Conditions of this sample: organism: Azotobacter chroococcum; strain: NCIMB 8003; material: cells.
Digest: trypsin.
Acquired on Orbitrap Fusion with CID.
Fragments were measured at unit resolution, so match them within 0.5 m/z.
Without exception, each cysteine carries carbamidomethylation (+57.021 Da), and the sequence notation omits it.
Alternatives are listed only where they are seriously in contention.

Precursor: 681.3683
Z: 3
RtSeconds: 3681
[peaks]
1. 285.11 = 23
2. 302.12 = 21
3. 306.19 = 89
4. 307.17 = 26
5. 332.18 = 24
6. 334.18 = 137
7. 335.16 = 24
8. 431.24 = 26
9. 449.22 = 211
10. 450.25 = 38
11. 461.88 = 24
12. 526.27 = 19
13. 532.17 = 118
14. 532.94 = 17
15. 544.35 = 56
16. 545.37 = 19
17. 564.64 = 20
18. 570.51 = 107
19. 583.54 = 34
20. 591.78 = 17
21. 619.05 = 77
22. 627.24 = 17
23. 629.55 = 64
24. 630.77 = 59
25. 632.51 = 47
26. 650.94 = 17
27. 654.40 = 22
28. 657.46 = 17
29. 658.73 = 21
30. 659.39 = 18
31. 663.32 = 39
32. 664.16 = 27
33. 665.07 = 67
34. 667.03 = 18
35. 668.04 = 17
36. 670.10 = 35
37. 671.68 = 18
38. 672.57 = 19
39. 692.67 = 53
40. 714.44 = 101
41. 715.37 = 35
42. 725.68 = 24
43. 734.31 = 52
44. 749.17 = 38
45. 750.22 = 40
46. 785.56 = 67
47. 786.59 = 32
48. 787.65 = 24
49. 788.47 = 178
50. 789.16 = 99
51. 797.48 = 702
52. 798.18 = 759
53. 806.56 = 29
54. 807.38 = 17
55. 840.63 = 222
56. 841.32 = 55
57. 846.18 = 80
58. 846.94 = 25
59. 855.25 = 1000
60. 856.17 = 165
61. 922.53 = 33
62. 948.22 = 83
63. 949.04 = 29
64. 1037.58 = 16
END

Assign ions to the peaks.
- 306.19: a2
- 334.18: b2
- 449.22: b3
- 450.25: b3 13C
- 532.17: y14+++ or b14-H2O+++
- 544.35: y4
- 545.37: y4 13C
- 570.51: y15+++
- 583.54: y10++
- 619.05: y11++
- 629.55: b10++
- 657.46: y5
- 659.39: b5
- 665.07: b11++
- 714.44: y6
- 715.37: y6 13C
- 749.17: y13++
- 785.56: y7
- 786.59: y7 13C
- 788.47: b6-H2O or y14-H2O++
- 797.48: y14++
- 855.25: y15++
- 922.53: y8
- 948.22: y16++
- 1037.58: y9

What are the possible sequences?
{"FWDPLFAKDHAGLLQQR": "very high, 99%"}